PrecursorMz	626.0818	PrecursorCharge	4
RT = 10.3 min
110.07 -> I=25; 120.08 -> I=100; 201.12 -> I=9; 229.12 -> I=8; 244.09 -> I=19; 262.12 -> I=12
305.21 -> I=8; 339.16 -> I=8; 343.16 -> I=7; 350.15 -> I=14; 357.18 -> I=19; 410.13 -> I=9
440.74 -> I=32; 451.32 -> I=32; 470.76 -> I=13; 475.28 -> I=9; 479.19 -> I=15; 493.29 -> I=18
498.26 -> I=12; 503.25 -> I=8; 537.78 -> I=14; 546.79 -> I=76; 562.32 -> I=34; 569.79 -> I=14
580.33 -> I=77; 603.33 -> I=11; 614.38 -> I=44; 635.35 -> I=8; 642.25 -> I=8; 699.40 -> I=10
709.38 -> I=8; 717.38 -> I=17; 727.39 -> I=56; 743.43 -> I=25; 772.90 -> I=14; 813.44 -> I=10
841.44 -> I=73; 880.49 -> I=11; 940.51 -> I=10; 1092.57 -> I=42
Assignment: [TMTpro]-STSFNVQDLLPDHEYK[TMTpro] - secure
PTMs: a TMTpro tag on the N-terminus and a TMTpro tag on K16; Formula: C100[13C]14H175N23[15N]4O35; Theoretical neutral mass: 2500.3095 Da; Bond coverage: 13 of 15; Protein: Myosin light chain kinase, smooth muscle (MYLK, Q15746); Location: 1386-1401; Protein's organism: Homo sapiens; Precursor neutral mass: 2500.298 Da; Residues the ladder does not order: S1-T2, D8-L9
Explained peaks: [(451.32, "y1"), (614.38, "y2"), (743.43, "y3"), (880.49, "y4"), (440.74, "y4++"), (498.26, "y5++"), (1092.57, "y6"), (546.79, "y6++"), (603.33, "y7++"), (717.38, "y9++"), (493.29, "b2"), (580.33, "b3"), (727.39, "b4"), (841.44, "b5"), (940.51, "b6"), (537.78, "y6-H2O++"), (772.90, "y10-NH3++"), (475.28, "b2-H2O"), (562.32, "b3-H2O"), (709.38, "b4-H2O"), (699.40, "a4"), (813.44, "a5"), (201.12, "int DL-CO"), (229.12, "int DL"), (244.09, "int QD"), (262.12, "int FN"), (343.16, "int VQD"), (350.15, "int PDH"), (357.18, "int QDL"), (479.19, "int PDHE"), (642.25, "int PDHEY"), (110.07, "H immonium"), (120.08, "F immonium"), (305.21, "intact tag")]

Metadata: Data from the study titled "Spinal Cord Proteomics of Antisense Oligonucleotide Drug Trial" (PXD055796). Taxonomy: Homo sapiens. The digest was prepared with trypsin. Acquisition: HCD on Orbitrap Astral.